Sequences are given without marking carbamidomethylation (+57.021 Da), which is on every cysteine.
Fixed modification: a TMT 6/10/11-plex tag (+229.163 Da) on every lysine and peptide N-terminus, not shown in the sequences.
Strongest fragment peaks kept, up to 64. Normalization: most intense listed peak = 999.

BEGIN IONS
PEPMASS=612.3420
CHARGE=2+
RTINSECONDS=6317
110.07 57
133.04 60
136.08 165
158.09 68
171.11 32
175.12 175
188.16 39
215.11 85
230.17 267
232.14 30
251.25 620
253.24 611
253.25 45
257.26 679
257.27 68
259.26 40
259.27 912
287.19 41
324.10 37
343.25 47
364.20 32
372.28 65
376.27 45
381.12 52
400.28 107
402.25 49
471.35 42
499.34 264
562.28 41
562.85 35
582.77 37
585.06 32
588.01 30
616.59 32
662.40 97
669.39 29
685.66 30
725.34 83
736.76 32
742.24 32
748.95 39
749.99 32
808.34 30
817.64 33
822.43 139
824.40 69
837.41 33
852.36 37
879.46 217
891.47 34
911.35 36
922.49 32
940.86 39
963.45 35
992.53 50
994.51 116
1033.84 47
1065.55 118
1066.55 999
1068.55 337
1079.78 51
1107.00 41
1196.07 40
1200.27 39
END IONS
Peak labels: 133.04: imm. C(cam); 136.08: imm. Y; 158.09: y(1)-NH3; 175.12: y(1); 215.11: y(2)-NH3; 230.17: whole tag; 232.14: y(2); 287.19: b(1); 372.28: a(2); 381.12: internal-YCG; 400.28: b(2); 402.25: y(4); 471.35: a(3); 499.34: b(3); 562.28: y(5); 662.40: b(4); 725.34: y(6); 822.43: b(5); 824.40: y(7); 879.46: b(6); 992.53: b(7)
Possible peptides:
* GLVYCGLGR [99%]
Calculated mass: 1222.6695 Da
Precursor mass error: -0.1 ppm
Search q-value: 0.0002
Protein: PNPLA domain-containing protein (MGAL_10B089083, A0A8B6FL44)
Species: Mytilus galloprovincialis
Order taken from the database: none

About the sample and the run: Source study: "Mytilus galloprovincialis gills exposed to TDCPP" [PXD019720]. The analysed material came from Mytilus galloprovincialis. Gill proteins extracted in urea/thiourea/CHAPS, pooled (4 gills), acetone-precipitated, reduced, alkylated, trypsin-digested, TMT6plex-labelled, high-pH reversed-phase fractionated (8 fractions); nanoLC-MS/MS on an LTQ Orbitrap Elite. The sample: run type: fraction series; material: gills; mixed conditions: control, solvent control (acetone) and TDCPP 10 µg/L at 7 and 28 days; extract: high pH reversed-phase peptide fraction; fraction: fraction 7. For digestion, trypsin was used. Mass spectrometer: LTQ Orbitrap Elite.